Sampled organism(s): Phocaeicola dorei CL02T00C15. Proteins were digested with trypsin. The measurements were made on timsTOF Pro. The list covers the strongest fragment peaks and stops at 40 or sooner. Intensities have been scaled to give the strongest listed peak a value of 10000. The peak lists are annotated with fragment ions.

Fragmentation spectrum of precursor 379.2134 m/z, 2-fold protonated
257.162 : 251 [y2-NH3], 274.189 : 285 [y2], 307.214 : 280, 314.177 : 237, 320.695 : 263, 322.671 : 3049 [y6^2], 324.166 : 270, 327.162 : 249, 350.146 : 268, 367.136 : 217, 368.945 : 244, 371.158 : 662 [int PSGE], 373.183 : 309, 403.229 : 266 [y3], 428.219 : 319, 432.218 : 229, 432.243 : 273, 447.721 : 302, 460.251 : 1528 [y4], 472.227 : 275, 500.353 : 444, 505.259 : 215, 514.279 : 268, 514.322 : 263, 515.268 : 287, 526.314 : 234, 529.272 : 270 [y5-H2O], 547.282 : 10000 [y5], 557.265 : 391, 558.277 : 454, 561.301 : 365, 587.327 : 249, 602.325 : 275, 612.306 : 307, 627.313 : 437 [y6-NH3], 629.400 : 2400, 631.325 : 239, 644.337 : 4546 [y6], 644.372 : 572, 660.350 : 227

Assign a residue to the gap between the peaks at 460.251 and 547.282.
Observed 87.031, residue mass 87.032, matched to serine (S).

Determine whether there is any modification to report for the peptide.
The answer is no.

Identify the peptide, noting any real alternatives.
LPSGEVR
Confidence: 99%
Also possible: none

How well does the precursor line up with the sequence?
The error is -1.0 ppm, given a calculated m/z of 379.2138.